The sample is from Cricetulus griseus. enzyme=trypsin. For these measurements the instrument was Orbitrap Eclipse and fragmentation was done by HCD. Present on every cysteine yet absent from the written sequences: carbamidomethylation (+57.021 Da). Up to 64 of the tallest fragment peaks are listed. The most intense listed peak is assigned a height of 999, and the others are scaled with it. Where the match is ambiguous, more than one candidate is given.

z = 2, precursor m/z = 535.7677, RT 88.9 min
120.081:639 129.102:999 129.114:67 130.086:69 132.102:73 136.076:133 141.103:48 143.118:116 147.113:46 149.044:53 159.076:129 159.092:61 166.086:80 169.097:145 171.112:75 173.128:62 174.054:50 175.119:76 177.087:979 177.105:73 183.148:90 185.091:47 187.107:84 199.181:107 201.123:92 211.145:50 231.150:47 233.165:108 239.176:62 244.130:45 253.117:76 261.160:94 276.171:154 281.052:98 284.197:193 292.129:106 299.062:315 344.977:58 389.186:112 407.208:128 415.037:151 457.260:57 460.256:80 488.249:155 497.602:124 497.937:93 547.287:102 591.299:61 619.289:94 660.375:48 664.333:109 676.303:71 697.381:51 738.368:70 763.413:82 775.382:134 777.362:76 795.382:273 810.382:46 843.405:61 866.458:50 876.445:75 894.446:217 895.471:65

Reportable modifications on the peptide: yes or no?
Negative.

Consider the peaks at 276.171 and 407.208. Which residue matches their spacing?
A difference of 131.037 is observed; it matches methionine (M), residue mass 131.040.

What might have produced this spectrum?
#1 FKMPSFGVSA [near certain, 99%]

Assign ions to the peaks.
120.081 is imm F, 159.076 is y2-18, 177.087 is y2, 244.130 is int(GVS), 276.171 is b2, 292.129 is int(SFG), 389.186 is b7-18^2+, 407.208 is b3, 488.249 is int(PSFGV), 591.299 is b5, 664.333 is y7, 738.368 is b6, 777.362 is b7-18, 795.382 is b7, 866.458 is a8, 876.445 is b8-18, 894.446 is b8

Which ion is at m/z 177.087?
mz=177.087; ion=y2; description=the last 2 residues (SA), charge 1+

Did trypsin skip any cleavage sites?
1; cleavage was missed after K2.

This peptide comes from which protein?
Protein AHNAK2 isoform X2 (Ahnak2, A0A9J7FZR3), residues 969 to 978.

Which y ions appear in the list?
y2 and y7.